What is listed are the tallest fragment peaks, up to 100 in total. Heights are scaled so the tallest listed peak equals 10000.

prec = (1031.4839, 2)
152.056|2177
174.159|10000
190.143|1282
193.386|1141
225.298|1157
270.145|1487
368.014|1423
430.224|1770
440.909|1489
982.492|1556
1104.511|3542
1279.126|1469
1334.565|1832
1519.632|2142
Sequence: SLSAAINADDGADDDLLTER [60%]
Observed mass: 2060.953 Da
Annotated peaks: 270.145 is b3-18; 430.224 is b5; 1104.511 is y10; 1334.565 is y12; 1519.632 is y14

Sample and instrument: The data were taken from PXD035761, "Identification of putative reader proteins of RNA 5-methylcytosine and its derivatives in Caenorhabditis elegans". The sample was prepared from Caenorhabditis elegans. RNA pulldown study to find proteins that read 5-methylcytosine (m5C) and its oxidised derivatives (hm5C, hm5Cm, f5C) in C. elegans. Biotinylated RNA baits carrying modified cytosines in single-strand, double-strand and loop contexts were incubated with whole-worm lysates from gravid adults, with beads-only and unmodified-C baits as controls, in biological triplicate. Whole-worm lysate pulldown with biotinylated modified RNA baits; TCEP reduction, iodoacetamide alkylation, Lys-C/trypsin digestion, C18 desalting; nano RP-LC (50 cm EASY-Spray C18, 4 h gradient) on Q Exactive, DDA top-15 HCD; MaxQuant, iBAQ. Recorded for this sample: material: whole worm lysate, RNA bait pulldown; time: gravid adult; medium: NGM plates with E. coli HB101. The protease here was trypsin. The instrument used was Q Exactive. These are deconvoluted peaks, so an ion of higher charge, the precursor included, can appear at its 1+ m/z.